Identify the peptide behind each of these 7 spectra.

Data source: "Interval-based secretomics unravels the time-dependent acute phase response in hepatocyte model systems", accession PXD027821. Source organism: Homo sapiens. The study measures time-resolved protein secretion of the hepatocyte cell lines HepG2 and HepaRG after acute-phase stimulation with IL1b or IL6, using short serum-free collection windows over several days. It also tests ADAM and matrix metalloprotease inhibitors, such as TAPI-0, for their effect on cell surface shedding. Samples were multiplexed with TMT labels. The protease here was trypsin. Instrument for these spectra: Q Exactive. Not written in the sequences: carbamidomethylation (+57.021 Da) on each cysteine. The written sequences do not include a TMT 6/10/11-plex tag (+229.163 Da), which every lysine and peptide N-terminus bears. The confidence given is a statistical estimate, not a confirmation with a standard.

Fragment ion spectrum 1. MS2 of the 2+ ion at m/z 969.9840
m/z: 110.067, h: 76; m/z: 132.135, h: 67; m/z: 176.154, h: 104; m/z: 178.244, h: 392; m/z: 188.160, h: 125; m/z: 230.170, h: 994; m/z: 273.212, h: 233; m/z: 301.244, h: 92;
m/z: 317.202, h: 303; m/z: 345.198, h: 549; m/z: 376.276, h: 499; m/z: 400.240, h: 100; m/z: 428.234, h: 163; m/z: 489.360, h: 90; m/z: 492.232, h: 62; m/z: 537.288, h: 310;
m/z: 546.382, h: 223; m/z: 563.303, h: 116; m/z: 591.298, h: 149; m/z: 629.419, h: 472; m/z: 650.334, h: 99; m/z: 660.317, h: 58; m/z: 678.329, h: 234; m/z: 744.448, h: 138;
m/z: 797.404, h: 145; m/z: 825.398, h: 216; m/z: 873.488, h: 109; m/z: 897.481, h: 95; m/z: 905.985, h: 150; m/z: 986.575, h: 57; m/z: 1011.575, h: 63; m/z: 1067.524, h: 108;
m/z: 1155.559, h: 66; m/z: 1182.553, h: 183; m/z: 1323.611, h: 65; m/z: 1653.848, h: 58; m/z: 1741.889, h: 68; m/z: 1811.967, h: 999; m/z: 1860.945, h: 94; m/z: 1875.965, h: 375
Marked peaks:
- y1, 376.276
- y2, 489.360
- y3, 546.382
- b1, 345.198
- b2, 492.232
- y4-CH4SO, 629.419
- y5-CH4SO, 744.448
- y6-CH4SO, 873.488
- y7-CH4SO, 986.575
- b2-CH4SO, 428.234
- b3-CH4SO, 591.298
- b4-CH4SO, 678.329
- b5-CH4SO, 825.398
- b7-CH4SO, 1067.524
- b8-CH4SO, 1182.553
- a1, 317.202
- cleaved tag, 230.170
Best hit: DM[Oxidation]YSFLEDM[Oxidation]GLK
Match confidence: 90%
Backbone bonds with an ion: 5 of 11 | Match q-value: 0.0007

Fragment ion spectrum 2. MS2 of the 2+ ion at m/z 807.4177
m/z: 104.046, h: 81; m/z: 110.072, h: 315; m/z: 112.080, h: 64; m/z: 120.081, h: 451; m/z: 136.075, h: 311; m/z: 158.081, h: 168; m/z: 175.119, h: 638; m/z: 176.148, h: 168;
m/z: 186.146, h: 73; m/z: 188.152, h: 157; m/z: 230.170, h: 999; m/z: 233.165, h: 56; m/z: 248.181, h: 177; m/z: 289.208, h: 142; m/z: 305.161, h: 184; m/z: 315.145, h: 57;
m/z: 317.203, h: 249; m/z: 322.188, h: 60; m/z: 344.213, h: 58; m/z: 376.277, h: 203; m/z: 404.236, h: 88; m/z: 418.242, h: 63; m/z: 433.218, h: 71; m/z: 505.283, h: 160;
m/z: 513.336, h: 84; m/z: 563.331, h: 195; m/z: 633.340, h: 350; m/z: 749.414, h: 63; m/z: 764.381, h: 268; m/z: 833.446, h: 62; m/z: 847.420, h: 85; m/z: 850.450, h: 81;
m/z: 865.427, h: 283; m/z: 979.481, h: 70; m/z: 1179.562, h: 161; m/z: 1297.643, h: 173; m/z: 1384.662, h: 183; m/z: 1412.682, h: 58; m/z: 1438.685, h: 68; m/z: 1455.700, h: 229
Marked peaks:
- y1, 175.119
- y2, 322.188
- y5, 563.331
- y6, 749.414
- y7, 850.450
- y11, 1297.643
- b1, 317.203
- b2, 404.236
- b3, 505.283
- b4, 633.340
- b5, 764.381
- b6, 865.427
- b9, 1179.562
- y2-NH3, 305.161
- y3-NH3, 418.242
- b6-H2O, 847.420
- a1, 289.208
- int WGA, 315.145
- imm. F, 120.081
- cleaved tag, 230.170
Best hit: SSTQMTWGALFR
Match confidence: 99%
Backbone bonds with an ion: 10 of 11 | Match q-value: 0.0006

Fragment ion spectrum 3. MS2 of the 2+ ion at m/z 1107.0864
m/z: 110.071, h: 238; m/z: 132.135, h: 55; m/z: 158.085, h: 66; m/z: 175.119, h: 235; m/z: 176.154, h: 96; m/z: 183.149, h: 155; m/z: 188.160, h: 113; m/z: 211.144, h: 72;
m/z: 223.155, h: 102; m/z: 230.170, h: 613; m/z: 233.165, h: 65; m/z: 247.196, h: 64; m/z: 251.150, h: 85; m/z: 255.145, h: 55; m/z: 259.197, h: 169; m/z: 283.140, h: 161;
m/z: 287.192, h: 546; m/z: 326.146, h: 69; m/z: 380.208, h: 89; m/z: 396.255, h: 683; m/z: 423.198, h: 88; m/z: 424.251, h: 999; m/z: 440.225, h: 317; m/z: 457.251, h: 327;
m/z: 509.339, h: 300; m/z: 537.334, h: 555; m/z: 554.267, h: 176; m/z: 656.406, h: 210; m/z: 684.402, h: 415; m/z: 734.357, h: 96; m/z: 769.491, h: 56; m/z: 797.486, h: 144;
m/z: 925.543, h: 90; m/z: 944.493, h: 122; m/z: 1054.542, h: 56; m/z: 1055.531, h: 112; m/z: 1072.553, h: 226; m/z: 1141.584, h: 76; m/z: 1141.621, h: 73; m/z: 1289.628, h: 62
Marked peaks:
- y1, 175.119
- y4, 457.251
- y6, 734.357
- y8, 944.493
- y9, 1072.553
- b1, 287.192
- b2, 424.251
- b3, 537.334
- b4, 684.402
- b5, 797.486
- b6, 925.543
- b8, 1141.621
- y4-NH3, 440.225
- y5-NH3, 554.267
- y9-NH3, 1055.531
- a1, 259.197
- a2, 396.255
- a3, 509.339
- a4, 656.406
- a5, 769.491
- int PI-CO, 183.149
- int PI, 211.144
- int HL-CO, 223.155
- int HL, 251.150
- int PGQ, 283.140
- imm. H, 110.071
- cleaved tag, 230.170
Best hit: GHLFLQTDQPIYNPGQR
Match confidence: 99%
Backbone bonds with an ion: 11 of 16 | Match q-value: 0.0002

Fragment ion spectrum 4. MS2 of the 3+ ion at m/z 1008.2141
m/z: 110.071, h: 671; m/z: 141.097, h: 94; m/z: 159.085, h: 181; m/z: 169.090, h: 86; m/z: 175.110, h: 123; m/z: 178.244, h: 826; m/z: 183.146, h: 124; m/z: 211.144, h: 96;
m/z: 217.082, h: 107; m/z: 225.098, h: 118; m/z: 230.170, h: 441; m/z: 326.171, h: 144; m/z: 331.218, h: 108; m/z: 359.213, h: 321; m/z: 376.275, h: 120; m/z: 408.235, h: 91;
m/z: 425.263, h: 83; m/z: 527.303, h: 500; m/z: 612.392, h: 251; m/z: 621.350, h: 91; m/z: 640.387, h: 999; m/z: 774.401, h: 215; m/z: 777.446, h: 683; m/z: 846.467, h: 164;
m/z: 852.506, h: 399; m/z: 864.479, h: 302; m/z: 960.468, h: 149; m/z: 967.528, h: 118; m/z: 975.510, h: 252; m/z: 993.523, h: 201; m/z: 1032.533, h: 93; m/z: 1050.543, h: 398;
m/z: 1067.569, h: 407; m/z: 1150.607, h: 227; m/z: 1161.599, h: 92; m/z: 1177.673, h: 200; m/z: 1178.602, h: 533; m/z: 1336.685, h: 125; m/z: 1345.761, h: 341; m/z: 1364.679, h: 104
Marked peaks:
- y3, 425.263
- y7, 852.506
- y8, 967.528
- y10, 1177.673
- y12, 1345.761
- b1, 359.213
- b3, 527.303
- b4, 640.387
- b5, 777.446
- b6, 864.479
- b7, 993.523
- b8, 1050.543
- b9, 1178.602
- b10, 1364.679
- y3-NH3, 408.235
- y5-NH3, 621.350
- b6-H2O, 846.467
- b7-H2O, 975.510
- b8-H2O, 1032.533
- a1, 331.218
- a4, 612.392
- a9, 1150.607
- a10, 1336.685
- int LP, 211.144
- int SE, 217.082
- int HS, 225.098
- int PLD, 326.171
- imm. H, 110.071
- cleaved tag, 230.170
Best hit: EPAIHSEGQWVTLPAPLDTINVHLR
Match confidence: 99%
Backbone bonds with an ion: 14 of 24 | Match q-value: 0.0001

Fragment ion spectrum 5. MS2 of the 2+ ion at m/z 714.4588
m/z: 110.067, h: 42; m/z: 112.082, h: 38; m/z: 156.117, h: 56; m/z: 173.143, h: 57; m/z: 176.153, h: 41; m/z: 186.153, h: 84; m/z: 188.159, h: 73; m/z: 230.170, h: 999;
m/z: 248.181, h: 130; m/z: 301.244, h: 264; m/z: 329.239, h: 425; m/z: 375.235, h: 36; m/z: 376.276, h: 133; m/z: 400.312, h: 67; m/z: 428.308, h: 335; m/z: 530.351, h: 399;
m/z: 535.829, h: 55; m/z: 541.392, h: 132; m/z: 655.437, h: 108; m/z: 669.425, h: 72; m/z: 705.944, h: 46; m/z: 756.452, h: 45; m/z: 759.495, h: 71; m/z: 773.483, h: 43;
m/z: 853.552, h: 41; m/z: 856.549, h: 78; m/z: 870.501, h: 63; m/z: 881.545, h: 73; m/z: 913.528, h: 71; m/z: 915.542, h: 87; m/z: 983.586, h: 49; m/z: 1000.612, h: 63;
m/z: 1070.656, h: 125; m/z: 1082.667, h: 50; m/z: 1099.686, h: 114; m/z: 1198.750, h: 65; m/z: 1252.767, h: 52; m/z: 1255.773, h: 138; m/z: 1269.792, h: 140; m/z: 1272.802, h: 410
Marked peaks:
- y1, 376.276
- y3, 530.351
- y5, 773.483
- y7, 1000.612
- y8, 1099.686
- b1, 329.239
- b2, 428.308
- b3, 541.392
- b4, 655.437
- y4-NH3, 669.425
- y5-NH3, 756.452
- y6-NH3, 870.501
- y7-NH3, 983.586
- b6-NH3, 881.545
- a1, 301.244
- a2, 400.312
- p-NH3 2+, 705.944
- cleaved tag, 230.170
Best hit: VVLNSRPGK
Match confidence: 99%
Backbone bonds with an ion: 6 of 8 | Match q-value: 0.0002

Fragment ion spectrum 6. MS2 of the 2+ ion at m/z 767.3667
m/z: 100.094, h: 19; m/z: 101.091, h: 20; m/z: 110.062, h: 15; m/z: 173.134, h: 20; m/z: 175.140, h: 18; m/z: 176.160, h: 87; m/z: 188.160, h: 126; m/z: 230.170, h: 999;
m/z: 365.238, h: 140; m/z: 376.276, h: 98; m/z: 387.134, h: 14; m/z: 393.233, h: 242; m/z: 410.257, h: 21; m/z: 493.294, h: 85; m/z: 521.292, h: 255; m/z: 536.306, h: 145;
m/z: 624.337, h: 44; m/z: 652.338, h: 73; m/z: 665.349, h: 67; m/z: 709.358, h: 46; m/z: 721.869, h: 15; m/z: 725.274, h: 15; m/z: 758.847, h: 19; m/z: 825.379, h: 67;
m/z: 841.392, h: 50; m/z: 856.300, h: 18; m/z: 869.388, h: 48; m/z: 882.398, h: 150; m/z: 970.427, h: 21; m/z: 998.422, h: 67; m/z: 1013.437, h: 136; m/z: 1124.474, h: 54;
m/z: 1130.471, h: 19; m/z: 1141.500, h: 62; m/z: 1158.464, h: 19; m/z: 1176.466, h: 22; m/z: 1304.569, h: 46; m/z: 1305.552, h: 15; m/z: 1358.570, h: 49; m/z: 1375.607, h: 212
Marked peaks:
- y1, 376.276
- y2, 536.306
- y3, 665.349
- y4, 825.379
- y5, 882.398
- y6, 1013.437
- y7, 1141.500
- b1, 393.233
- b2, 521.292
- b3, 652.338
- b4, 709.358
- b5, 869.388
- b6, 998.422
- b7, 1158.464
- y7-NH3, 1124.474
- a1, 365.238
- a2, 493.294
- a3, 624.337
- a5, 841.392
- a6, 970.427
- a7, 1130.471
- p-NH3 2+, 758.847
- cleaved tag, 230.170
Best hit: YQMGCECK
Match confidence: 99%
Backbone bonds with an ion: 7 of 7 | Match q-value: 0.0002

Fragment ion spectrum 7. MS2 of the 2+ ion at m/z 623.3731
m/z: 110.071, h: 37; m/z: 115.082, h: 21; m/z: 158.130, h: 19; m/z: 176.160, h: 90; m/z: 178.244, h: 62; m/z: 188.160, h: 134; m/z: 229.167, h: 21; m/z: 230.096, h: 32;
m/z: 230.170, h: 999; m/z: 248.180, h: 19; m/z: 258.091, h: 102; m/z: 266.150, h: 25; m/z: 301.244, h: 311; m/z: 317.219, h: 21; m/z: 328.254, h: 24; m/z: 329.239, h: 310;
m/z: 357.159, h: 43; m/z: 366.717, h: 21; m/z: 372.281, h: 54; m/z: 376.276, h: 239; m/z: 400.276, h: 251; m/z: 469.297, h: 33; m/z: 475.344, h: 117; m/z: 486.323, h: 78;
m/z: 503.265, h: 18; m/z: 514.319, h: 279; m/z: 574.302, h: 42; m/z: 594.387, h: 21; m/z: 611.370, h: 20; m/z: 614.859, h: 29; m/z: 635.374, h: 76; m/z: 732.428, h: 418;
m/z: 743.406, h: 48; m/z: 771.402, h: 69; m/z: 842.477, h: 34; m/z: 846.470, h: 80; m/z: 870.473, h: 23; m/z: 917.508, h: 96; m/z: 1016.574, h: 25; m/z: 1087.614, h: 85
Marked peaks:
- y1, 376.276
- y2, 475.344
- y3, 635.374
- y4, 732.428
- y4 2+, 366.717
- y5, 846.470
- y6, 917.508
- b1, 329.239
- b2, 400.276
- b3, 514.319
- b4, 611.370
- b5, 771.402
- b6, 870.473
- a1, 301.244
- a2, 372.281
- a3, 486.323
- a5, 743.406
- a6, 842.477
- p-NH3 2+, 614.859
- int PC-CO, 230.096
- int PC, 258.091
- int PCV, 357.159
- cleaved tag, 230.170
Best hit: VANPCVK
Match confidence: 99%
Backbone bonds with an ion: 6 of 6 | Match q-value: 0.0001